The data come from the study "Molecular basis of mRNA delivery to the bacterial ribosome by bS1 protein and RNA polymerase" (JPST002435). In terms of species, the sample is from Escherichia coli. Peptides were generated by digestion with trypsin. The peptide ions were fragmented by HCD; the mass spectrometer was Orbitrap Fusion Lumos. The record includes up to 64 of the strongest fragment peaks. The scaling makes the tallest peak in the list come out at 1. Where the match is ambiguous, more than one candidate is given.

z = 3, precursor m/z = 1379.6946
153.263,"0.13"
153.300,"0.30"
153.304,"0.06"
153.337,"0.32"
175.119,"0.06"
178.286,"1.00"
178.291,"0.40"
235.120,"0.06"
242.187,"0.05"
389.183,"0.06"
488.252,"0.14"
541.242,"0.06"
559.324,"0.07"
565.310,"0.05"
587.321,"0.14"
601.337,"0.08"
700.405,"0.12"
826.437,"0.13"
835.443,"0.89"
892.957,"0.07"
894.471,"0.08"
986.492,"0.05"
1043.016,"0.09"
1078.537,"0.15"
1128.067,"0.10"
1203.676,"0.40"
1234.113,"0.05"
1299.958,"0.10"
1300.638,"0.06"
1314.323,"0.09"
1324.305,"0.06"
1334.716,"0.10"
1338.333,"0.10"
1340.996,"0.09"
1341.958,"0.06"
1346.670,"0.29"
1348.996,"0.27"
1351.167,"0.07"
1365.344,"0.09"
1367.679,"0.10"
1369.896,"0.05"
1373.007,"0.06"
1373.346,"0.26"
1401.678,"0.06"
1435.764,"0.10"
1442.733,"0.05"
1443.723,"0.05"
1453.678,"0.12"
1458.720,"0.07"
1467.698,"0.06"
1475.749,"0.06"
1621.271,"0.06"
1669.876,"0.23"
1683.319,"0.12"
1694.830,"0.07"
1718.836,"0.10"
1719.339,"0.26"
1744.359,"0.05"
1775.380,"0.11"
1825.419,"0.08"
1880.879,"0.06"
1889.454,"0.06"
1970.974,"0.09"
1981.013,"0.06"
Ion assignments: y1 +R at 175.119 | y5 at 565.310 | y8 +TEV at 894.471 | y11 +PVI at 1203.676 | y12 +M at 1334.716 | y13 +T at 1435.764 | y15 +PH at 1669.876 | y15²⁺ at 835.443 | y16²⁺ +D at 892.957 | y17 +W at 1970.974 | y18²⁺ +N at 1043.016 | y19²⁺ +A at 1078.537 | y20²⁺ +V at 1128.067 | y33²⁺ at 1719.339 | y35²⁺ +VL at 1825.419 | y38³⁺ +YGA at 1314.323 | y39³⁺ +P at 1346.670 | b5 at 488.252 | b6 +V at 587.321 | b7 +L at 700.405 | b29²⁺ at 1467.698 | y15-H2O²⁺ at 826.437 | y22-H2O²⁺ at 1234.113 | a6 at 559.324 | internal-PYGA at 389.183 | internal-PYGAVL at 601.337
Best match: VPYGAVLAKGDGEQ(-17.03)VAGGETVANWDPHTMPVITEVSGFVR
Confidence in the match: 0.30
Lower-ranked matches: anything else - 0.70
Precursor neutral mass: 4136.062 Da